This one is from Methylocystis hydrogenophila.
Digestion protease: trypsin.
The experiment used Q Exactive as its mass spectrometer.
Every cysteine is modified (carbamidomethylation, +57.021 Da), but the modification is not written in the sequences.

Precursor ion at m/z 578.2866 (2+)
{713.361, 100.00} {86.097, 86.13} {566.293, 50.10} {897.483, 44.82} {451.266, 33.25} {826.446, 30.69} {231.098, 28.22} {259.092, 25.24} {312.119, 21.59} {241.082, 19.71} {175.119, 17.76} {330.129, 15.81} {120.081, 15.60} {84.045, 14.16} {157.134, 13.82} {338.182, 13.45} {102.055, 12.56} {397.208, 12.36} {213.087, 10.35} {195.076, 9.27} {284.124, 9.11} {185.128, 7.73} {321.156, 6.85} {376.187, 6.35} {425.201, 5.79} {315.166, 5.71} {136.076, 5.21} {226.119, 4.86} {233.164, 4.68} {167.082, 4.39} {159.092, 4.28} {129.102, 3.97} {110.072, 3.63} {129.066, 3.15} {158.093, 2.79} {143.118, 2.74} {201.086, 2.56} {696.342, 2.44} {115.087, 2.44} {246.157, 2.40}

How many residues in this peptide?
Peptide length = 9 residues.

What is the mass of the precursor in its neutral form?
Multiplying (m/z − 1.00728) by 2 gives a neutral mass of 1154.559 Da.

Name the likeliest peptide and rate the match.
EEALFDIYR (confident, 99%)

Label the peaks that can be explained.
175.12 y1 +R | 338.18 y2 +Y | 451.27 y3 +I | 566.29 y4 +D | 713.36 y5 +F | 826.45 y6 +L | 897.48 y7 +A | 259.09 b2 +EE | 330.13 b3 +A | 158.09 y1-17 | 321.16 y2-17 | 696.34 y5-17 | 241.08 b2-18 | 312.12 b3-18 | 425.20 b4-18 | 102.06 a1 | 231.10 a2 | 157.13 internal-AL-28 | 185.13 internal-AL | 201.09 internal-EA | 376.19 internal-LFD | 84.05 imm. E-18 | 86.10 imm. L/I | 120.08 imm. F | 136.08 imm. Y

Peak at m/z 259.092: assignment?
It is b2 at m/z 259.092: the first 2 residues (EE), charge 1+.

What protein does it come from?
DNA-directed RNA polymerase subunit beta (rpoB, A0A9W6LR74, Methylocystis echinoides), residues 372 to 380 (not unique: other genes encoding it, 1).